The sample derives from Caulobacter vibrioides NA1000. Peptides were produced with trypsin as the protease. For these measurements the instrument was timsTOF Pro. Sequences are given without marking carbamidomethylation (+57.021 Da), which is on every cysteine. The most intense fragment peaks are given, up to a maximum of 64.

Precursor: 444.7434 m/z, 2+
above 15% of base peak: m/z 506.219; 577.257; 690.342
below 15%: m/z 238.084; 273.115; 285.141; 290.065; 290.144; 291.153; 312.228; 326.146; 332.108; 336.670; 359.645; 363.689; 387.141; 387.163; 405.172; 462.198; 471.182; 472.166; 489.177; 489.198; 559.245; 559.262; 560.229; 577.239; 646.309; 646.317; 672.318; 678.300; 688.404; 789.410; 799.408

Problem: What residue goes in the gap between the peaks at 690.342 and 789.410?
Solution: gap=99.068; residue=valine (V); residue mass=99.068

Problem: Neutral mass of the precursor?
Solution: The calculation (m/z − 1.00728) × 2 returns 887.472 Da.

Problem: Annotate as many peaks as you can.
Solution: [(273.115, "y2-17"), (290.144, "y2"), (312.228, "b3"), (332.108, "TDD internal"), (336.670, "y6-18^2"), (387.163, "y3-18"), (405.172, "y3"), (489.198, "y4-17"), (506.219, "y4"), (559.245, "y5-18"), (560.229, "y5-17"), (577.257, "y5"), (690.342, "y6"), (789.410, "y7")]

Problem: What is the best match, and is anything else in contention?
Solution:
#1 VVLATDDR (99%)

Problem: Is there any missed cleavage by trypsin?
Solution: None present.

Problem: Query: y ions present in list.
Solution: y2, y3, y4, y5, y6 and y7.

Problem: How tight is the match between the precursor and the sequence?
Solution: Error in ppm: +1.1 (calculated m/z 444.7429).

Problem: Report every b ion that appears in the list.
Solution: b3.